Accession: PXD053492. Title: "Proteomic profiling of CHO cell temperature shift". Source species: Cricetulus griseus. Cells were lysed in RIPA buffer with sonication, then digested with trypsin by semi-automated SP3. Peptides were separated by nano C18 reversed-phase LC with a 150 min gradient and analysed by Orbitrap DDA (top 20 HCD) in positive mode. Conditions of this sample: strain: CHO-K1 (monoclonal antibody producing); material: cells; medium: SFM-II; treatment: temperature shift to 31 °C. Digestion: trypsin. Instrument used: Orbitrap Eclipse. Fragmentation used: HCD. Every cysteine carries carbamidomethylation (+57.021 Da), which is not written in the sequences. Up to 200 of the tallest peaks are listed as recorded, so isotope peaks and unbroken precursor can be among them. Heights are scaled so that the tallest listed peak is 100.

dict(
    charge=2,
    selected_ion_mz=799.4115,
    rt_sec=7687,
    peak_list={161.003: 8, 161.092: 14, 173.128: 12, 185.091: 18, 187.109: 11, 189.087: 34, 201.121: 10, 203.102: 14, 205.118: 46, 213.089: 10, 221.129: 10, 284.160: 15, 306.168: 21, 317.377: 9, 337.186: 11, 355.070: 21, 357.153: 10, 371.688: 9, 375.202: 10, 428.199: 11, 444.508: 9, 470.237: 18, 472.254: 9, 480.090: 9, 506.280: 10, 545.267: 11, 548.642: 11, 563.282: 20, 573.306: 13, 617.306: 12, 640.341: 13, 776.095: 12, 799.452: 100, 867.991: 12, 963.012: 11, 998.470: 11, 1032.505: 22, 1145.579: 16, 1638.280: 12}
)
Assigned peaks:
205.118  y2
306.168  y3
203.102  b2
563.282  b5
1032.505  b9
1145.579  b10
187.109  y2-H2O
185.091  b2-H2O
284.160  b3-H2O
545.267  b5-H2O
357.153  internal NQN
375.202  internal NFI
470.237  internal INQN
Best hit: TTVNFINQNLFTSV [0.90]
Elemental formula: C72H112N18O23; Error: -4.0 ppm; Bond coverage: 6 of 13; Measured neutral mass: 1596.808 Da; Residues the ladder does not order: V3-F5, I6-N9, S13-V14